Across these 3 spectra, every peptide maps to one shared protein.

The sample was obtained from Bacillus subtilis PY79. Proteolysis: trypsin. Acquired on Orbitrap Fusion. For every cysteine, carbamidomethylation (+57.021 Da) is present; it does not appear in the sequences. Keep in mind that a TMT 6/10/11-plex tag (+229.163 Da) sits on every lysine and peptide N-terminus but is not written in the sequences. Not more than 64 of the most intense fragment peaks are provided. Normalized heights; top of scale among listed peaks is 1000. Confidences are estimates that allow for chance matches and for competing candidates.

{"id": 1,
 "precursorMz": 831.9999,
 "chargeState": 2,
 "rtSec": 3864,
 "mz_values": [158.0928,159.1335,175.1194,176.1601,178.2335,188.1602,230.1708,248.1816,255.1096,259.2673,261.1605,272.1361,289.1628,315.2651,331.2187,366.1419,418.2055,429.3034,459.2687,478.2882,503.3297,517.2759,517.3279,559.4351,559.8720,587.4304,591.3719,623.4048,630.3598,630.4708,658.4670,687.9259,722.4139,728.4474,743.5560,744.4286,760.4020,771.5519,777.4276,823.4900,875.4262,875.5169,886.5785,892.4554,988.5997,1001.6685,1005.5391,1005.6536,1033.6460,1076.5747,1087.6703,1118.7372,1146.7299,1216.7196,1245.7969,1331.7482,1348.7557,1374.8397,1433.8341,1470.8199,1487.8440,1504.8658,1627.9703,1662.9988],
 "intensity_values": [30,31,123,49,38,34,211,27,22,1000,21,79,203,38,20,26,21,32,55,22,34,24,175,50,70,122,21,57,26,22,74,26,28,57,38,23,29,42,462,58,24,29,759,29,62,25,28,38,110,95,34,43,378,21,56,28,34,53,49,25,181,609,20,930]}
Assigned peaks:
* 175.1194 = y1
* 289.1628 = y2
* 418.2055 = y3
* 517.2759 = y4
* 630.3598 = y5
* 777.4276 = y6
* 892.4554 = y7
* 1005.5391 = y8
* 1076.5747 = y9
* 587.4304 = b1
* 658.4670 = b2
* 771.5519 = b3
* 886.5785 = b4
* 1033.6460 = b5
* 517.3279 = b5^2+
* 1146.7299 = b6
* 1245.7969 = b7
* 623.4048 = b7^2+
* 1374.8397 = b8
* 687.9259 = b8^2+
* 158.0928 = y1-17
* 272.1361 = y2-17
* 760.4020 = y6-17
* 875.4262 = y7-17
* 559.4351 = a1
* 630.4708 = a2
* 743.5560 = a3
* 1005.6536 = a5
* 1118.7372 = a6
* 823.4900 = parent-17^2+
* 1662.9988 = parent
* 261.1605 = FL internal
* 230.1708 = cleaved tag
Proposed peptide: KAIDFLVENR 0.99

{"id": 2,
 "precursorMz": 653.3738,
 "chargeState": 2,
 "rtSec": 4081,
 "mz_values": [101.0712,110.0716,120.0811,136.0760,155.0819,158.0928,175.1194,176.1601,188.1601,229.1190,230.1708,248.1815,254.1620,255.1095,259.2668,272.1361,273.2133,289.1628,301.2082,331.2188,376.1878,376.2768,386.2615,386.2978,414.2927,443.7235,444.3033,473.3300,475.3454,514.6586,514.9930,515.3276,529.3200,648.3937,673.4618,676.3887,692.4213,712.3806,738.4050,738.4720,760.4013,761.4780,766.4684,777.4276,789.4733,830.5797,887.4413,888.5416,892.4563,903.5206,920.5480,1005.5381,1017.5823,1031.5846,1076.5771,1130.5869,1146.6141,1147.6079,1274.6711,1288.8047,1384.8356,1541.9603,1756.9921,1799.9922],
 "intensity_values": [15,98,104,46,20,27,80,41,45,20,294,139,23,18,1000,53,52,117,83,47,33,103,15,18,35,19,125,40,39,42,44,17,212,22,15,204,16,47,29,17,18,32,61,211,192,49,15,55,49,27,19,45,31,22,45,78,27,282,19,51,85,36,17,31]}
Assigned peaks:
* 175.1194 = y1
* 289.1628 = y2
* 777.4276 = y6
* 892.4563 = y7
* 1005.5381 = y8
* 301.2082 = b1
* 414.2927 = b2
* 529.3200 = b3
* 676.3887 = b4
* 789.4733 = b5
* 888.5416 = b6
* 1017.5823 = b7
* 158.0928 = y1-17
* 272.1361 = y2-17
* 760.4013 = y6-17
* 273.2133 = a1
* 386.2978 = a2
* 648.3937 = a4
* 761.4780 = a5
* 376.1878 = IDF internal
* 120.0811 = imm F
* 230.1708 = cleaved tag
Proposed peptide: AIDFLVENR 0.99

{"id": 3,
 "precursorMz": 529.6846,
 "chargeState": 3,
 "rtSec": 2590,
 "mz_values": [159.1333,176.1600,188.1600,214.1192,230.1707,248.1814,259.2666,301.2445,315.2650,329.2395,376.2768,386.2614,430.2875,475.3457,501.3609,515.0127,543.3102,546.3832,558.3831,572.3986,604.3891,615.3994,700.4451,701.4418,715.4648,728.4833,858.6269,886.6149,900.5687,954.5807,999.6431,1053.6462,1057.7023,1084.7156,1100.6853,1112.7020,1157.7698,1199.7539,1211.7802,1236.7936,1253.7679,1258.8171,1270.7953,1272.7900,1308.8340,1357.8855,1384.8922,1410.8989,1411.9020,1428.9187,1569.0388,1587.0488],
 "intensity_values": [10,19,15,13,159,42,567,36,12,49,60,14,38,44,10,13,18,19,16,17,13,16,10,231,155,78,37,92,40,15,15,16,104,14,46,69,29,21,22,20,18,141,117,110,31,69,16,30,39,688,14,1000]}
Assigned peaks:
* 376.2768 = y1
* 475.3457 = y2
* 604.3891 = y3
* 701.4418 = y4
* 1157.7698 = y6
* 1258.8171 = y7
* 329.2395 = b1
* 430.2875 = b2
* 886.6149 = b4
* 1112.7020 = b6
* 1211.7802 = b7
* 301.2445 = a1
* 501.3609 = a3
* 1084.7156 = a6
* 1587.0488 = parent
* 230.1707 = cleaved tag
Proposed peptide: VTVKPEVK 0.99

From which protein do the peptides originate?
Trigger factor (tig, P80698).

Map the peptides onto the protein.
VTVKPEVK (110-117), KAIDFLVENR (415-424), AIDFLVENR (416-424).

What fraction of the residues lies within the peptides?
That is 18 of 424 residues, so 4%.